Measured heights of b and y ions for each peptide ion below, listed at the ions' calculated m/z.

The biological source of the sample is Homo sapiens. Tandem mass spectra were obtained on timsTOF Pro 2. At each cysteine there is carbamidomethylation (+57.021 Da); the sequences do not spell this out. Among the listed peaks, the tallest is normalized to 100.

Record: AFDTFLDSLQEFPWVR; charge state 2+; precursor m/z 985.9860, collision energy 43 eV
274.19  47 (y2)
334.14  44 (b3)
435.19  44 (b4)
460.27  56 (y3)
557.32  100 (y4)
582.26  47 (b5)
695.34  22 (b6)
704.39  39 (y5)
810.37  43 (b7)
833.43  66 (y6)
897.40  38 (b8)
961.49  35 (y7)
1074.57  20 (y8)
1161.61  26 (y9)
1276.63  33 (y10)

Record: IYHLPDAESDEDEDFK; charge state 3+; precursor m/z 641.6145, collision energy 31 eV
294.18  98 (y2)
370.19  44 (b6²⁺)
391.66  67 (y6²⁺)
405.71  30 (b7²⁺)
409.21  29 (y3)
414.21  100 (b3)
449.18  56 (y7²⁺)
470.23  63 (b8²⁺)
492.69  56 (y8²⁺)
527.30  56 (b4)
538.25  26 (y4)
557.21  48 (y9²⁺)
571.26  65 (b10²⁺)
635.78  27 (b11²⁺)
653.28  10 (y5)
739.38  23 (b6)
782.32  30 (y6)
810.41  56 (b7)
888.87  11 (b15²⁺)
897.35  24 (y7)
939.46  12 (b8)
984.38  66 (y8)

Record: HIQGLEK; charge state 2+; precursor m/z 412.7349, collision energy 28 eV
251.15  58 (b2)
276.16  100 (y2)
379.21  76 (b3)
389.24  24 (y3)
436.23  97 (b4)
446.26  83 (y4)
549.31  79 (b5)
574.32  11 (y5)
678.36  56 (b6)
687.40  80 (y6)

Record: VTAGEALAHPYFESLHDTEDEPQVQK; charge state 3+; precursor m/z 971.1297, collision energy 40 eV
275.17  58 (y2)
374.24  17 (y3)
529.26  17 (b6)
599.35  16 (y5)
642.35  13 (b7)
728.39  15 (y6)
850.44  6 (b9)
919.94  37 (b17²⁺)
970.46  6 (b18²⁺)
972.46  100 (y8)
1031.47  29 (y17²⁺)
1135.52  19 (y19²⁺)
1192.06  16 (y20²⁺)
1269.57  6 (b23²⁺)
1320.61  7 (y23²⁺)

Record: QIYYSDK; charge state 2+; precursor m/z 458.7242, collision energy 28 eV
242.15  17 (b2)
262.14  23 (y2)
349.17  88 (y3)
512.24  99 (y4)
675.30  100 (y5)
770.34  9 (b6)
788.38  8 (y6)

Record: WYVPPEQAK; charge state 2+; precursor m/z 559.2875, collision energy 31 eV
350.15  46 (b2)
449.22  24 (b3)
546.27  30 (b4)
572.30  25 (y5)
643.32  20 (b5)
669.36  100 (y6)
768.43  15 (y7)
931.49  8 (y8)

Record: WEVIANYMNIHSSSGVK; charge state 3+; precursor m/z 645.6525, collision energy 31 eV
303.20  15 (y3)
316.13  36 (b2)
351.18  32 (y7²⁺)
390.23  45 (y4)
415.20  42 (b3)
464.75  10 (y9²⁺)
477.27  29 (y5)
530.27  59 (y10²⁺)
564.30  28 (y6)
599.32  17 (b5)
611.80  38 (y11²⁺)
668.82  38 (y12²⁺)
686.33  15 (b11²⁺)
701.36  41 (y7)
704.34  100 (y13²⁺)
713.36  5 (b6)
760.88  40 (y14²⁺)
773.36  5 (b13²⁺)
810.41  43 (y15²⁺)
814.44  31 (y8)
874.94  56 (y16²⁺)
876.43  9 (b7)
894.92  33 (b16²⁺)
928.48  5 (y9)
1059.53  15 (y10)
1336.63  5 (y12)
1407.67  18 (y13)

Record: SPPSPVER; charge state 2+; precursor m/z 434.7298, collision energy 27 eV
304.16  7 (y2)
369.18  11 (b4)
403.23  12 (y3)
500.28  26 (y4)
565.30  2 (b6)
587.31  27 (y5)
684.37  100 (y6)
781.42  3 (y7)

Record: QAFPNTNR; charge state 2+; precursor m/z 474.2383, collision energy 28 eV
289.16  4 (y2)
347.17  12 (b3)
390.21  10 (y3)
444.22  5 (b4)
504.25  15 (y4)
558.27  2 (b5)
601.31  100 (y5)
748.37  18 (y6)
819.41  9 (y7)

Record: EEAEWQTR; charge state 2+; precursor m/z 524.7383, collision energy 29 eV
259.09  16 (b2)
276.17  46 (y2)
330.13  23 (b3)
404.23  59 (y3)
459.17  21 (b4)
590.30  100 (y4)
719.35  44 (y5)
790.38  62 (y6)
919.43  7 (y7)